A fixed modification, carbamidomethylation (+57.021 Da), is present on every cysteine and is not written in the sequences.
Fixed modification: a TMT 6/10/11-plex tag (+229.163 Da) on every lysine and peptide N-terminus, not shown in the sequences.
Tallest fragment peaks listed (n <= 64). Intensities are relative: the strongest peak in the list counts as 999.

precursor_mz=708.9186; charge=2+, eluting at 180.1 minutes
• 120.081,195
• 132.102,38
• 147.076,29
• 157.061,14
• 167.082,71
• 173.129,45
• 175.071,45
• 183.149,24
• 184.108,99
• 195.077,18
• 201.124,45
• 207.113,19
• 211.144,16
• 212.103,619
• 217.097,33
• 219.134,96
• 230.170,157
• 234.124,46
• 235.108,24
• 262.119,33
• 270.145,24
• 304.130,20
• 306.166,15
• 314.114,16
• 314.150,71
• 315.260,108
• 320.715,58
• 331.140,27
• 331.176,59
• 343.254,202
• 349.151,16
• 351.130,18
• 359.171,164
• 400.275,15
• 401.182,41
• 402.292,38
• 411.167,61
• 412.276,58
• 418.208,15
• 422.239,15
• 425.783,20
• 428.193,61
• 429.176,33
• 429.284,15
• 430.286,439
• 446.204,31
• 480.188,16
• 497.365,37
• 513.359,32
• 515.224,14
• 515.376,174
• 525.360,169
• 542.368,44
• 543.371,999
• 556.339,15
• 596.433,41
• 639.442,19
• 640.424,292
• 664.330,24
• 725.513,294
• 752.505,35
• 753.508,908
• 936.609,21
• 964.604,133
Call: ISLPLPNFSSL
ID confidence: secure
Elemental formula: C64[13C]4H110N13[15N]O18
Monoisotopic mass: 1415.8227 Da
Error: -0.0 ppm
Explained intensity: 86%
Cleavages seen: 9 of 10
Fragment annotation:
mz,ion
543.371,b3
753.508,b5
212.103,int PN
430.286,b2
725.513,a5
640.424,b4
343.254,b1
120.081,imm(F)
515.376,a3
525.360,b3-H2O
359.171,int PNF
230.170,cleaved tag
964.604,b7
315.260,a1
184.108,int PN-CO
219.134,y2
412.276,b2-H2O
234.124,int NF-CO
175.071,int SS
201.124,y2-H2O
132.102,y1
402.292,a2
262.119,int NF
217.097,int FS-H2O
446.204,int PNFS
147.076,int SS-CO
331.140,int NFS-H2O
664.330,y6
235.108,int FS
183.149,int LP-CO
936.609,a7
207.113,int FS-CO
211.144,int LP
349.151,int NFS
422.239,int PLPN
306.166,y3
157.061,int SS-H2O

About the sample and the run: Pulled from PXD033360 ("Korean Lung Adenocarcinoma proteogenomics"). The sample is from Homo sapiens. Experimental condition: material: lung tissue; clinical group: never-smoker lung adenocarcinoma without EGFR or ALK alteration; extract: tryptic peptides, high-pH reversed-phase fraction, global proteome; fraction: 3. Cleavage enzyme: trypsin. MS instrument: Q Exactive | fragmentation: HCD.